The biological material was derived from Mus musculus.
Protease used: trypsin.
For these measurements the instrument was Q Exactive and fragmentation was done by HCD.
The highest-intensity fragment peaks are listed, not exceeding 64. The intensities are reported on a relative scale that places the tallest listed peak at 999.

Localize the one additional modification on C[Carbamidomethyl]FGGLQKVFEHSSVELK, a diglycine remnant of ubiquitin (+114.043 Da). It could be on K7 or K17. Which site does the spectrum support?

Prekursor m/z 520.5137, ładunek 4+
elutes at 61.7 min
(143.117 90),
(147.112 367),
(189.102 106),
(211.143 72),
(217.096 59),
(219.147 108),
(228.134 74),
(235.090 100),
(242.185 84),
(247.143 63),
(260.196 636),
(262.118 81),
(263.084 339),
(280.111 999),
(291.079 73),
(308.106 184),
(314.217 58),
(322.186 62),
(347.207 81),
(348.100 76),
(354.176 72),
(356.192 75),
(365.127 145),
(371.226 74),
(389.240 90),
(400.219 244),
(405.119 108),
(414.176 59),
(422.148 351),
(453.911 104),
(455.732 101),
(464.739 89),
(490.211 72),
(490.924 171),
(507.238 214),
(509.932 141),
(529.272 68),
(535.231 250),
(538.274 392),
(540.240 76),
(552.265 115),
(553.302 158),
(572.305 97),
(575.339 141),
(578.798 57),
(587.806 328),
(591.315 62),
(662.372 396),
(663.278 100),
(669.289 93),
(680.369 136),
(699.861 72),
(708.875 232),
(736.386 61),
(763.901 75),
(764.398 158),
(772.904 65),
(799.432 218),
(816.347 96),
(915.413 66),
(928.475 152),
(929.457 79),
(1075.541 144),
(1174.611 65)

The modified residue is K7: C[Carbamidomethyl]FGGLQK[GG]VFEHSSVELK. A fit to y2 at 260.196, y9++ at 538.274 and y6 at 662.372 is obtained with K7 and not with K17.

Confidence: 99%
Identified fragments: a2 (280.111) | y2 (260.196) | y6 (662.372) | y9++ (538.274) | y1 (147.112) | b4 (422.148) | y10++ (587.806) | b5 (535.231) | y7++ (400.219) | y11++ (708.875) | y7 (799.432) | a5 (507.238) | b2 (308.106) | y13+++ (553.302) | y12-NH3++ (764.398) | y8 (928.475) | b3 (365.127) | y9 (1075.541) | y5 (575.339) | int. VF-CO (219.147) | y8-H2O++ (455.732) | y14+++ (572.305) | y3 (389.240) | y8++ (464.739) | y2-H2O (242.185) | int. FGG (262.118) | y12-H2O++ (763.901) | int. GGLQ (356.192) | int. GGL (228.134) | y3-H2O (371.226) | y9-H2O++ (529.272) | y12++ (772.904) | y10 (1174.611) | int. VF (247.143) | y15+++ (591.315) | int. FEH (414.176) | y10-H2O++ (578.798)